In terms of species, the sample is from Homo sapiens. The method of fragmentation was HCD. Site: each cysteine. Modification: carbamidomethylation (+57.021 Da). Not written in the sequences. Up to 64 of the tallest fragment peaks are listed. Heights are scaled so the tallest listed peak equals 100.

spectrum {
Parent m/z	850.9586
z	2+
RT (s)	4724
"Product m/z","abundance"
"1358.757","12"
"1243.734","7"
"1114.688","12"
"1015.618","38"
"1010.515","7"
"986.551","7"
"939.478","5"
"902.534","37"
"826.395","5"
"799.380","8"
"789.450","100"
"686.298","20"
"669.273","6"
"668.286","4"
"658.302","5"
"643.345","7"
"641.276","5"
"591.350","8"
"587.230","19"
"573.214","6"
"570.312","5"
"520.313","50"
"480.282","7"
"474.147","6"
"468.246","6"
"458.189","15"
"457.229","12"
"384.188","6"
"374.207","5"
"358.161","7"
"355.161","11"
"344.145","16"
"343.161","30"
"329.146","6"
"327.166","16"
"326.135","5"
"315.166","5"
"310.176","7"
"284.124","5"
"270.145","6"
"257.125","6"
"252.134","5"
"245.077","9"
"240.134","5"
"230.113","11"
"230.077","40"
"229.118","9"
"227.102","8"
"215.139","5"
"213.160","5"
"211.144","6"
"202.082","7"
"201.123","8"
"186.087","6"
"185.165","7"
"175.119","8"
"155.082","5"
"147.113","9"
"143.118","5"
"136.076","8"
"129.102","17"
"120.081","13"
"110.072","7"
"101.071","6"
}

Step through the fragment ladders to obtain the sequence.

Precursor neutral mass is 1699.903 Da (m/z 850.9586, charge state 2+).

y series, read from the C-terminus, starting from water plus a proton (19.018):
y1 147.113: +128.095 = K
y2 310.176: +163.063 = Y
y4 520.313: +210.137 = possibly L/I + P (order not shown)
y5 591.350: +71.037 = A
y7 789.450: +198.100 = possibly P + T (order not shown)
y8 902.534: +113.084 = L/I
y9 1015.618: +113.084 = L/I
y10 1114.688: +99.070 = V
y11 1243.734: +129.046 = E
y12 1358.757: +115.023 = D
The last y ion falls 342.15 short of MH+, which corresponds to an unread stretch

b series, read from the N-terminus, beginning at a proton (1.007):
b2 230.077: +229.070 = possibly D + N (order not shown)
b3 343.161: +113.084 = L/I
b4 458.189: +115.028 = D
b5 587.230: +129.041 = E
b6 686.298: +99.068 = V
b7 799.380: +113.082 = L/I

From these steps alone: (229.070 Da)LDEVLL(198.100 Da)A(210.137 Da)YK. Read L as L or I.

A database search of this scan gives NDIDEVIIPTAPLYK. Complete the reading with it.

The gap of 229.070 is ND, calculated 229.070.
The gap of 198.100 is PT, calculated 198.100.
The gap of 210.137 is PL, calculated 210.137.
Whole peptide: calculated 1699.903 Da, measured 1699.903.

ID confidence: almost certain, 99%
Peak identities: 789.450 is y7; 520.313 is y4; 230.077 is b2; 1015.618 is y9; 902.534 is y8; 343.161 is b3; 686.298 is b6; 587.230 is b5; 129.102 is y1-H2O; 344.145 is int(DID); 458.189 is b4; 1114.688 is y10; 457.229 is int(IDEV); 1358.757 is y12; 229.118 is int(DI); 245.077 is int(DE); 147.113 is y1; 591.350 is y5; 201.123 is int(DI-CO); 799.380 is b7; 136.076 is Y immonium; 202.082 is a2; 358.161 is int(IDE); 185.165 is int(VI-CO); 310.176 is y2; 480.282 is int(PTAPL); 643.345 is int(PTAPLY); 1243.734 is y11; 211.144 is int(IP); 270.145 is int(PTA); 669.273 is b6-NH3; 315.166 is a3; 374.207 is int(PLY); 213.160 is int(VI); 252.134 is int(PTA-H2O); 326.135 is b3-NH3; 658.302 is a6; 668.286 is b6-H2O